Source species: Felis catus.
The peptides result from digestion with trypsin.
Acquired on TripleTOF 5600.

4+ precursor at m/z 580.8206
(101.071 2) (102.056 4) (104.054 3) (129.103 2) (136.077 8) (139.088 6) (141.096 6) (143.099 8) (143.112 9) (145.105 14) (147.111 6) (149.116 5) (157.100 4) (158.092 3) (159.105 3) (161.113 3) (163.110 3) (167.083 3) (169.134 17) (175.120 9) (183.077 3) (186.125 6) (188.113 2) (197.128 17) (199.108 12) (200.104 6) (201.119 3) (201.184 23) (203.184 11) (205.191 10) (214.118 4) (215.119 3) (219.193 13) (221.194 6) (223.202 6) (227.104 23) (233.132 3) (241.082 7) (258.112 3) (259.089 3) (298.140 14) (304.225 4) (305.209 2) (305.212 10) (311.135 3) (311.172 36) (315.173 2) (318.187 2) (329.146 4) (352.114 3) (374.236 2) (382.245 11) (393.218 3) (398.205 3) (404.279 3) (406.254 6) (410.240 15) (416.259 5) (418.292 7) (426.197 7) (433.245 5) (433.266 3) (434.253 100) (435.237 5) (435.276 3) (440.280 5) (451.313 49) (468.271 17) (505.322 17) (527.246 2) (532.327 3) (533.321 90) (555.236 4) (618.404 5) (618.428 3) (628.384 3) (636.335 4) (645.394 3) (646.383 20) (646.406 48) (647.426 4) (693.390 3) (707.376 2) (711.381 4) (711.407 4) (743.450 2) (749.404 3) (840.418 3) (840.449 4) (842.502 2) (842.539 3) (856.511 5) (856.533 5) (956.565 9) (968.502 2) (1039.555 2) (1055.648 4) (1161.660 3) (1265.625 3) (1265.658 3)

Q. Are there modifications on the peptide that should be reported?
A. Yes, the peptide bears an iTRAQ 8-plex tag on the N-terminus and an iTRAQ 8-plex tag on K15.

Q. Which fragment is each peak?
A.
y1 +K[+304.2054]	451.313
y3 +EM	711.407
y4 +E	840.449
y5 +Q	968.502
y6 +A	1039.555
y8 +PE	1265.625
b1 +[+304.2054]-E	434.253
b2 +V	533.321
b3 +I	646.406
b4 +P	743.450
b5 +V	842.539
b6 +N	956.565
b7 +V	1055.648
y3-H2O	693.390
a1	406.254
a2	505.322
a3	618.404
internal PV-CO	169.134
internal VN-CO	186.125
internal PV	197.128
internal PE-CO	199.108
internal AQ	200.104
internal VN	214.118
internal PE	227.104
internal EE-H2O	241.082
internal EE	259.089
internal PEA	298.140
internal EAQ-H2O	311.135
internal PVN	311.172
internal EAQ	329.146
internal PVNV	410.240
internal PEAQ	426.197
internal PEAQE	555.236
internal PVNVPE	636.335
immonium Q	101.071
immonium E	102.056
immonium M	104.054
tag ion	305.212

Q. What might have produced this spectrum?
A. [+304.2054]-EVIPVNVPEAQEEMK[+304.2054]
Estimated confidence: secure, 99%

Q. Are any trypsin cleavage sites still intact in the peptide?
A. No missed sites.

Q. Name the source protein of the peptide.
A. Glutamate--tRNA ligase (EPRS1, A0ABI7W2Q3), residues 521 to 535.

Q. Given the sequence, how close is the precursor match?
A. The calculated m/z equals 580.8224; accordingly, the error equals -3.1 ppm.